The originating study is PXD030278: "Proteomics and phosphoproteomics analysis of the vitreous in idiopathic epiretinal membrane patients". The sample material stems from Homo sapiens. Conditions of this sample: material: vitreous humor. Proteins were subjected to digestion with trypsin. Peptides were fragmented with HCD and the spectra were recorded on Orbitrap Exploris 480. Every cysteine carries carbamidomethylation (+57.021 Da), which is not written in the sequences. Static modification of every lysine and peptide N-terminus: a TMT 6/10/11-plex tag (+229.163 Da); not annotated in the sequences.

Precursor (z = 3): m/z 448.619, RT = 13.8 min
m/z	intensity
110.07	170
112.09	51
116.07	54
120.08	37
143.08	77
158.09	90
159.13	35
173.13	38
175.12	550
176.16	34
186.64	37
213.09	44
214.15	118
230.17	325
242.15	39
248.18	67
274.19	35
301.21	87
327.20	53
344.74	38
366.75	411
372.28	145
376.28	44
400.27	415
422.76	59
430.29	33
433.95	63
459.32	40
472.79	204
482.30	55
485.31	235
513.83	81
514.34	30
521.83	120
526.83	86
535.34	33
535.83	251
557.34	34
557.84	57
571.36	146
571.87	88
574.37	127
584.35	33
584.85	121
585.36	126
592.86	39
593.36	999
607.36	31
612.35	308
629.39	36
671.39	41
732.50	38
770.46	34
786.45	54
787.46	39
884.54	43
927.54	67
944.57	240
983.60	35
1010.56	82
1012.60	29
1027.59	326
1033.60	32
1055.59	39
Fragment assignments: [(112.09, "immonium R-NH3"), (158.09, "y1-NH3"), (175.12, "y1"), (213.09, "int. PD"), (230.17, "cleaved tag"), (274.19, "y2"), (301.21, "b1"), (366.75, "y4++"), (372.28, "a2"), (400.27, "b2"), (472.79, "y6++"), (485.31, "b5++"), (526.83, "b6-H2O++"), (535.83, "b6++"), (612.35, "b4"), (671.39, "int. PDKT"), (732.50, "y4"), (770.46, "int. PDKTV"), (927.54, "y6-NH3"), (944.57, "y6")]
Candidates: {"AVPDKTVR": "99%"}
Modified residues: only the fixed ones
Elemental formula: C54[13C]8H108N14[15N]2O16
Calculated monoisotopic mass: 1342.8338 Da
Intensity explained: 49%
Protein: Serotransferrin (TF, P02787)
Protein positions: 19-26
Neutral mass: 1342.835 Da